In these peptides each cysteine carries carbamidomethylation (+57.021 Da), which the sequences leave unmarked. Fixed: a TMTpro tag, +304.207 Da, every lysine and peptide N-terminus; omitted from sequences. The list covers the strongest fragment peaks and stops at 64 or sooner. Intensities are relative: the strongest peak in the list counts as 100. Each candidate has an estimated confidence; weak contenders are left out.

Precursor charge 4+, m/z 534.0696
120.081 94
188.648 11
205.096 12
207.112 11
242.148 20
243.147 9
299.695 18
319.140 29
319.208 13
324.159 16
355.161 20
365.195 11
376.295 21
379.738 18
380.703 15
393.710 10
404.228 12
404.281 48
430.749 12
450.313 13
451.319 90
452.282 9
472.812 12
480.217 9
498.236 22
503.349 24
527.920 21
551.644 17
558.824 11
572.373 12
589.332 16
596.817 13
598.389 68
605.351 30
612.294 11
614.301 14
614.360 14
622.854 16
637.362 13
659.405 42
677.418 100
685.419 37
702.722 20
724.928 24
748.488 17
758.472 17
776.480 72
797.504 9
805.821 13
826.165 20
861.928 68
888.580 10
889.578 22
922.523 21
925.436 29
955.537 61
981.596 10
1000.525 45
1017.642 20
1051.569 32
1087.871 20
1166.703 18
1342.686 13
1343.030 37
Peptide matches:
- VVSSVLQFGNISFK (99%)
Precursor mass error: +0.1 ppm | Cleavages seen: 9 of 13 | Organism: Homo sapiens | Measured neutral mass: 2132.249 Da | Order not shown by the fragments: F8-I11
Labelled peaks: b4+ (677.418) | imm(F) (120.081) | y1+ (451.319) | b5+ (776.480) | y2+ (598.389) | b1+ (404.281) | b4-H2O+ (659.405) | y3+ (685.419) | internal FGN (319.140) | b2+ (503.349) | b6+ (889.578) | a1+ (376.295) | b7+ (1017.642) | internal LQ (242.148) | y2++ (299.695) | b5-H2O+ (758.472) | a5+ (748.488) | y8++ (622.854) | b3-H2O+ (572.373) | internal FG (205.096) | y7++ (558.824)

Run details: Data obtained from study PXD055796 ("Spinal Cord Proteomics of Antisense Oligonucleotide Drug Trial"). The sample derives from Homo sapiens. Proteins were digested with trypsin. Instrument and fragmentation method: Orbitrap Astral, HCD.